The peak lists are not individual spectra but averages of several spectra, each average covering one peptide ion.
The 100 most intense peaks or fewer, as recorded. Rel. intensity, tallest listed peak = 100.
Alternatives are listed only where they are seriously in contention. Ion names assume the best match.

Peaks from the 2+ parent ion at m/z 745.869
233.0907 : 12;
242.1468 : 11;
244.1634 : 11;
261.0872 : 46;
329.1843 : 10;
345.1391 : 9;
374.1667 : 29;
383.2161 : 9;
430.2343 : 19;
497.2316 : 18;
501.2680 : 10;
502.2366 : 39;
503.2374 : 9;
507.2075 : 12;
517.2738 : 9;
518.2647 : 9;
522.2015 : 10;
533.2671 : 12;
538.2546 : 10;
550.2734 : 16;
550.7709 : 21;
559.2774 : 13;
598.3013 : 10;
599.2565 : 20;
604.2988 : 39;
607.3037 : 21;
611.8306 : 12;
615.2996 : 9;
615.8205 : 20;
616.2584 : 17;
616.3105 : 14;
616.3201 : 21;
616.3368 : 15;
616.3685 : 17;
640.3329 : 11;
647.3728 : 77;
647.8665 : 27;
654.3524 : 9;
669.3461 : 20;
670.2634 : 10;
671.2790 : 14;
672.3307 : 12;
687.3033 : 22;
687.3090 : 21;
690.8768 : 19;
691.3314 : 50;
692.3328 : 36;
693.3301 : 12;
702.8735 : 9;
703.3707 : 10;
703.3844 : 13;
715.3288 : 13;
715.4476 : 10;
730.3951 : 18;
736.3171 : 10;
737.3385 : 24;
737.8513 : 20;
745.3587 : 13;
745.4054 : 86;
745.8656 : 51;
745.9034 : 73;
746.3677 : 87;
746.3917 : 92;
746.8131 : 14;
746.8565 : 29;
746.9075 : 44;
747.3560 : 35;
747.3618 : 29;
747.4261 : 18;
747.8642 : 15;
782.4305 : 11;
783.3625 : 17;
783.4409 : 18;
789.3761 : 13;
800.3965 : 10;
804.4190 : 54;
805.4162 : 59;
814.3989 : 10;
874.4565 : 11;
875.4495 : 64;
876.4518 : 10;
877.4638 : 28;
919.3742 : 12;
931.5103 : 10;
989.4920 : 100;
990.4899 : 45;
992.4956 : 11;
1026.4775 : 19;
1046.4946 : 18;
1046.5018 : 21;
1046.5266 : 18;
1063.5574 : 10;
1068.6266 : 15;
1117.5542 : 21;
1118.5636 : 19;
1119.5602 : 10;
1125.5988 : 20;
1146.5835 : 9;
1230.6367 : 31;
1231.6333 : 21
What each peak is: 244.1634: y2 +PK, 430.2343: y3 +W, 517.2738: y4 +S, 604.2988: y5 +S, 691.3314: y6 +S, 804.4190: y7 +L, 875.4495: y8 +A, 989.4920: y9 +N, 1117.5542: y10 +Q, 559.2774: y10++, 1230.6367: y11 +L, 615.8205: y11++, 261.0872: b2 +ME, 374.1667: b3 +L, 502.2366: b4 +Q, 616.2584: b5 +N, 687.3090: b6 +A, 800.3965: b7 +L, 550.2734: y10-H2O++, 550.7709: y10-NH3++, 607.3037: y11-NH3++, 599.2565: b5-NH3, 670.2634: b6-NH3, 783.3625: b7-NH3, 233.0907: a2, 737.3385: p-NH3++, 745.8656: p++, 242.1468: LQ internal, 503.2374: b4 13C, 616.3201: y11++ 13C, 692.3328: y6 13C, 693.3301: y6 13C2, 737.8513: p-NH3++ 13C, 746.3677: p++ 13C, 746.8565: p++ 13C2, 747.3560: p++ 13C3, 747.3618: p++ 13C3, 876.4518: y8 13C, 990.4899: y9 13C, 1118.5636: y10 13C, 1119.5602: y10 13C2, 1231.6333: y11 13C
Candidates:
1. MELQNALSSSWPK (secure)
Molecular formula: C65H103N17O21S
Backbone bonds with an ion: 10 of 12
Order not shown by the fragments: M1-E2, P12-K13

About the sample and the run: The analysed material came from Zea mays. The technique used to fragment the peptides was CID.